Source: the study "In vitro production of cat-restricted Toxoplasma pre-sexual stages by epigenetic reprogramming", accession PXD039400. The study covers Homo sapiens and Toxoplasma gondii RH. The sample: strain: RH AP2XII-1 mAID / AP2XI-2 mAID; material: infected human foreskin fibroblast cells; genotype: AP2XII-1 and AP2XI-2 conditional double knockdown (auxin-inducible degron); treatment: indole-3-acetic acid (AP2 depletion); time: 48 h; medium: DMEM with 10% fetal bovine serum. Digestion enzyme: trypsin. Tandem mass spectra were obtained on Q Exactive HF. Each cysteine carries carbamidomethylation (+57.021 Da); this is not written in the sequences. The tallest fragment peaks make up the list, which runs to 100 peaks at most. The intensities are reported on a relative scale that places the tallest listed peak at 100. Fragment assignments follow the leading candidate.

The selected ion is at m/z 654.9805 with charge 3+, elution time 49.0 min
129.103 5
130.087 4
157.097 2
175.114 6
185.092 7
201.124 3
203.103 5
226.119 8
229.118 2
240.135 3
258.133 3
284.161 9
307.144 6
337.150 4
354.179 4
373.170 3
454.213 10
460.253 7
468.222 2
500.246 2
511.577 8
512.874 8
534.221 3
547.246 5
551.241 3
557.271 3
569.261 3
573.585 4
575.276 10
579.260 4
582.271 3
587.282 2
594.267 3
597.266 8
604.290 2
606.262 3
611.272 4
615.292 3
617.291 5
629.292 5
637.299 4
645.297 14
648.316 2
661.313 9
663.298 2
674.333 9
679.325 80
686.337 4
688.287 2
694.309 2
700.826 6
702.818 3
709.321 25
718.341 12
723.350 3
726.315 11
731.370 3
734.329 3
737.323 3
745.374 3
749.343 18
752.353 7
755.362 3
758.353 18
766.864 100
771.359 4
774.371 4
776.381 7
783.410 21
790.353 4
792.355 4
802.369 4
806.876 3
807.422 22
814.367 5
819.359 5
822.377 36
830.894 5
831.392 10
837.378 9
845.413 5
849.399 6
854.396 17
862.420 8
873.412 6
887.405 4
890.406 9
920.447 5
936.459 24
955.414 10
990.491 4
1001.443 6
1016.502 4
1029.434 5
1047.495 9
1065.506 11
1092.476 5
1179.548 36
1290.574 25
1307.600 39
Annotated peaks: 129.103 -> y1-18 | 130.087 -> y1-17 | 185.092 -> b2-18 | 201.124 -> int(TV) | 203.103 -> b2 | 226.119 -> int(PQ) | 229.118 -> int(VE) | 284.161 -> b3-18 | 307.144 -> y2 | 354.179 -> int(PQQ) | 454.213 -> y3 | 468.222 -> int(PQQN) | 582.271 -> y4 | 597.266 -> int(PQQNE) | 645.297 -> y10-18^2 | 679.325 -> y5 | 718.341 -> y11^2 | 755.362 -> b13^2 | 758.353 -> y12-17^2 | 766.864 -> y12^2 | 807.422 -> y6 | 822.377 -> y13-18^2 | 831.392 -> y13^2 | 936.459 -> y7 | 1047.495 -> y8-18 | 1065.506 -> y8 | 1179.548 -> y9 | 1290.574 -> y10-17 | 1307.600 -> y10
Peptide call: TTVEPQQNEEKPQFCK
ID confidence: 0.99
Modified residues: only the fixed ones; Elemental formula: C83H131N23O30S; Share of listed intensity explained: 56%; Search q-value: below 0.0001; Measured neutral mass: 1961.920 Da; Stretches of unproven order: C15-K16